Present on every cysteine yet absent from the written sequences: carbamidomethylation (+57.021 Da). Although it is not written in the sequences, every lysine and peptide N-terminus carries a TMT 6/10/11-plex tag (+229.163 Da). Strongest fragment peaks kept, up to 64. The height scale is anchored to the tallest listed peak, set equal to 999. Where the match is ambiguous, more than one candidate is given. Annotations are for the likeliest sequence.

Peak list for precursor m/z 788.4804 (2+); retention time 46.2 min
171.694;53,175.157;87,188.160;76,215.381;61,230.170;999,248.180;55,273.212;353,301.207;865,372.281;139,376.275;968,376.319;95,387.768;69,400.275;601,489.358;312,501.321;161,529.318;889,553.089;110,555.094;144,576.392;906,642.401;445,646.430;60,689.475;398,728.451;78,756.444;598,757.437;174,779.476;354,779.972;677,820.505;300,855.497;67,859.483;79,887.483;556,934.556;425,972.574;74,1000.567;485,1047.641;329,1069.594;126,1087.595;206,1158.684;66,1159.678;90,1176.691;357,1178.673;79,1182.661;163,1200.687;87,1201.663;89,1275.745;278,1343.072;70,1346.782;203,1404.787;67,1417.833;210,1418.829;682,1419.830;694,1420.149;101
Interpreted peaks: y1 at 376.275; y2 at 489.358; y3 at 576.392; y4 at 689.475; y6 at 934.556; y7 at 1047.641; y8 at 1176.691; y9 at 1275.745; b1 at 301.207; b2 at 400.275; b3 at 529.318; b4 at 642.401; b5 at 756.444; b6 at 887.483; b7 at 1000.567; b8 at 1087.595; b9 at 1200.687; y8-H2O at 1158.684; b8-H2O at 1069.594; a1 at 273.212; a2 at 372.281; a3 at 501.321; a5 at 728.451; a7 at 972.574; parent-H2O++ at 779.476; parent-NH3++ at 779.972; intact tag at 230.170; y8-H2O isotope at 1159.678
Candidate sequences:
- AVELNMISLK (0.99)
Mods: only the fixed ones
Formula: C65[13C]8H128N14[15N]2O19S
Calculated monoisotopic mass: 1574.9471 Da
Precursor mass error: -0.6 ppm
Intensity explained: 76%
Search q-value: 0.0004
Source protein: Phosphoserine aminotransferase (Psat1, Q99K85)
Location: 324-333
Species: Mus musculus
Precursor neutral mass: 1574.946 Da

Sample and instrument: The sample derives from Mus musculus. Sample conditions: material: brain; tmt mix: wobbler and wild type; fraction: 5. The enzyme used for digestion was trypsin. Acquisition was done on Q Exactive.